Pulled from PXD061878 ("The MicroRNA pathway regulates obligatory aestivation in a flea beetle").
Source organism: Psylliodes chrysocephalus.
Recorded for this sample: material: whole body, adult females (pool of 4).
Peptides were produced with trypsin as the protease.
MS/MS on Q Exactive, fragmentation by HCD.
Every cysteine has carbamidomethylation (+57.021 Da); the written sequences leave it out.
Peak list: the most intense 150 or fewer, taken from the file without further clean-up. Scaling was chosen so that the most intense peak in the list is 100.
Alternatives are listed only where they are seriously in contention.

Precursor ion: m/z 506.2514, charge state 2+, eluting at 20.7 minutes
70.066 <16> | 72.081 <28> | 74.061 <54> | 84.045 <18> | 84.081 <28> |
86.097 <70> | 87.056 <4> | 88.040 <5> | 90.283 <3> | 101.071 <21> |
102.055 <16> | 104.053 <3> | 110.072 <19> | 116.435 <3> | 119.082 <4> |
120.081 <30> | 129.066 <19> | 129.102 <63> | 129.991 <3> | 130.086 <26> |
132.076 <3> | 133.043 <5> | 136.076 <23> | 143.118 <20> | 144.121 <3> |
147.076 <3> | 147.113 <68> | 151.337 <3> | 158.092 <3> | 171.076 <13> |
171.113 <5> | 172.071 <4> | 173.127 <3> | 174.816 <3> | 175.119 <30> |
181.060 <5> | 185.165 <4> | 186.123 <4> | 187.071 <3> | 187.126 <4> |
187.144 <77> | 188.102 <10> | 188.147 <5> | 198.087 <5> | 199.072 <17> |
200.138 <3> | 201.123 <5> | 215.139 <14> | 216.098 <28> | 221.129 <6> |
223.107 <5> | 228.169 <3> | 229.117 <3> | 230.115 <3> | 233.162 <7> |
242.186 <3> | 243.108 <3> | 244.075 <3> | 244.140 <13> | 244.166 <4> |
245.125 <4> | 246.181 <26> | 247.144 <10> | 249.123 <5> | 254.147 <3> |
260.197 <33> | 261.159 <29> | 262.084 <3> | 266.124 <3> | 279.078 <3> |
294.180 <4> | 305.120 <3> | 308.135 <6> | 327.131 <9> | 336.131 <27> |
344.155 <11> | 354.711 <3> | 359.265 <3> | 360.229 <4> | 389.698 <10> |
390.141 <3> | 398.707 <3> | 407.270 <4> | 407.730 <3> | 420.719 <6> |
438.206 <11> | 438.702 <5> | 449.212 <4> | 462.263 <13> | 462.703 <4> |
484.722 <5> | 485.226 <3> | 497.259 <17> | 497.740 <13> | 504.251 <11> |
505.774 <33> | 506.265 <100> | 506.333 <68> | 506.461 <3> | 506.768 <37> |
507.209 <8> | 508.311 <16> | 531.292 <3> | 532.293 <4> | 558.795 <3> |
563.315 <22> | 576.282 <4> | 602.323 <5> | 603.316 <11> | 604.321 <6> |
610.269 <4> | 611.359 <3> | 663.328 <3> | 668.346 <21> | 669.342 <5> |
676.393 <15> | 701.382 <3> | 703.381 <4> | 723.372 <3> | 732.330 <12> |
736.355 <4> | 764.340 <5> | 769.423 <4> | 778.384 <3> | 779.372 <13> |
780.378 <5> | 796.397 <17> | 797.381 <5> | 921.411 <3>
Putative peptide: TNQCTFLK
How sure: 50%
Other candidates: TNQCTFIK - 50%
Matched peaks for the first candidate:
y1 +K 147.113
y2 +L 260.197
y3 +F 407.270
y4 +T 508.311
y5 +C 668.346
y6 +Q 796.397
y6++ 398.707
b2 +TN 216.098
b3 +Q 344.155
y1-H2O 129.102
y1-NH3 130.086
y2-H2O 242.186
y6-H2O 778.384
y6-NH3 779.372
y6-H2O++ 389.698
b2-H2O 198.087
b2-NH3 199.072
b3-NH3 327.131
a1 74.061
a2 188.102
prec-NH3++ 497.740
internal QCT 390.141
immonium Q-NH3 84.045
immonium K-NH3 84.081
immonium L/I 86.097
immonium N 87.056
immonium Q 101.071
immonium F 120.081
immonium C(cam) 133.043
y6-NH3 isotope 780.378